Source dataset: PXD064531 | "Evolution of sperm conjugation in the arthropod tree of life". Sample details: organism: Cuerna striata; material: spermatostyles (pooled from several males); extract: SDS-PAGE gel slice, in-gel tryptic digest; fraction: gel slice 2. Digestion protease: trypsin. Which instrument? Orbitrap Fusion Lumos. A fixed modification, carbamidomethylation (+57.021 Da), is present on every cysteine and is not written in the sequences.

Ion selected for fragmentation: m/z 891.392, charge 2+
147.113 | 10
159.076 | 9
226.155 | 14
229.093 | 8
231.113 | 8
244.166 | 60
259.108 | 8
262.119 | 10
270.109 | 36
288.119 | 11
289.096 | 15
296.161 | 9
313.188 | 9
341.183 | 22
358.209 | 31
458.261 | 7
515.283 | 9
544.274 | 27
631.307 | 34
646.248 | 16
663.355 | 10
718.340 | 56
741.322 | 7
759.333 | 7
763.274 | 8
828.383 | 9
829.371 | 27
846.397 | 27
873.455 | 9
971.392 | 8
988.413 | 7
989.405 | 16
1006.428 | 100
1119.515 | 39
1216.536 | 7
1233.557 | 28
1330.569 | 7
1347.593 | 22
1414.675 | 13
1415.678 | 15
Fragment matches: 147.113 y1; 244.166 y2; 358.209 y3; 544.274 y5; 631.307 y6; 718.340 y7; 846.397 y8; 1006.428 y9; 1119.515 y10; 1233.557 y11; 1347.593 y12; 159.076 b2; 288.119 b3; 226.155 y2-H2O; 341.183 y3-NH3; 828.383 y8-H2O; 829.371 y8-NH3; 988.413 y9-H2O; 989.405 y9-NH3; 1216.536 y11-NH3; 1330.569 y12-NH3; 270.109 b3-H2O; 646.248 b6-NH3; 759.333 b7-NH3; 229.093 internal NN; 262.119 internal FN; 289.096 internal CQ
Top candidate: GTEFNNLCQSSGENPK (confidence 99%)
Calculated monoisotopic mass: 1780.7686 Da
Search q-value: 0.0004
From protein: Uncharacterized protein (g.18179, A0A1B6FYU9)
Location: 205-220
Stretches of unproven order: G1-T2, G12-E13